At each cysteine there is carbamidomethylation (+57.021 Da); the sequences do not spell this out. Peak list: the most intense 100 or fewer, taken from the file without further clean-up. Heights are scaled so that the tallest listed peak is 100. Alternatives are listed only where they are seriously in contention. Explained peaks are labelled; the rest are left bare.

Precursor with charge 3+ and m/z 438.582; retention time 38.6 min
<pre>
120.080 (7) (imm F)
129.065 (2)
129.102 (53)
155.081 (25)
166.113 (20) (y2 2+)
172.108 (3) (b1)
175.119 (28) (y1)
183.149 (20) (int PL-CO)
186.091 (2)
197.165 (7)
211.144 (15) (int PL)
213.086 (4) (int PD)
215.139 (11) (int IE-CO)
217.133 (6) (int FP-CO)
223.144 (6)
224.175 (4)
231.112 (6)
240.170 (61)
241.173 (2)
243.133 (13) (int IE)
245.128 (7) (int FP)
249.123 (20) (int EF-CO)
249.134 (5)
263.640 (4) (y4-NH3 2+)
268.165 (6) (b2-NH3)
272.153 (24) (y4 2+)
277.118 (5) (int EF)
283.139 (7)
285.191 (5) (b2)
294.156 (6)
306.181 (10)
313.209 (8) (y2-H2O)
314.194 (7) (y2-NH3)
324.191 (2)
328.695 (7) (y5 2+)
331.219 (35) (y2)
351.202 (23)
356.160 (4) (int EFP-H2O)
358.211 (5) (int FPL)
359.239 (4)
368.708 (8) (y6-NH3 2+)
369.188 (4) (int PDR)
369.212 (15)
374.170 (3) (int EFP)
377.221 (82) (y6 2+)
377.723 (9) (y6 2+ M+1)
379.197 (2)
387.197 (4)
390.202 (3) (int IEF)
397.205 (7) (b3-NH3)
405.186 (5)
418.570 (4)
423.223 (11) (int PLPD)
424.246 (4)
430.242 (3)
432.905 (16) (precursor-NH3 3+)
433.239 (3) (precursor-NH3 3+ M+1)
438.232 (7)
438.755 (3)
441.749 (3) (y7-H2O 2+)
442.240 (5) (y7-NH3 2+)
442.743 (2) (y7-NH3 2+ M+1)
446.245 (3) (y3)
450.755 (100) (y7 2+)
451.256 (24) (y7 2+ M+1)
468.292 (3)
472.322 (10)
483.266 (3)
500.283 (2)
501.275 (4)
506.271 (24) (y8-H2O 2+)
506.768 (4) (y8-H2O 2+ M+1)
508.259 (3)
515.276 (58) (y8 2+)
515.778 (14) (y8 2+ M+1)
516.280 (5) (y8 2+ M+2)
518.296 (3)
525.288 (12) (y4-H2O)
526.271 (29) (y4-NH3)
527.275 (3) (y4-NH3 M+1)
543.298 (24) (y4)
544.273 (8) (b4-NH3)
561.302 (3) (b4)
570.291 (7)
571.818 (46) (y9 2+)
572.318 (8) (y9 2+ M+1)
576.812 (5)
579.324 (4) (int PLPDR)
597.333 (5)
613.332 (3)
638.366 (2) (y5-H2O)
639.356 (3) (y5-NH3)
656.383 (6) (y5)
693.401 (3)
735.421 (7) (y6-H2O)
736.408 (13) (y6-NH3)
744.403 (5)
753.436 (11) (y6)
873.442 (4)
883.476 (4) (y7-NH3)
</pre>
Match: [Carbamyl]-KIEFPLPDRR (very strong)
Intensity explained: 71%
Species: Homo sapiens
Measured neutral mass: 1312.724 Da
Order taken from the database: none

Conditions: The sample material stems from Homo sapiens. Conditions of this sample: clinical group: histologically normal; time: fetal; material: testis; extract: basic reversed-phase peptide fractionation; method: basic reversed-phase fractionation, LTQ Orbitrap Elite; fraction: 09. enzyme=trypsin. These are HCD spectra.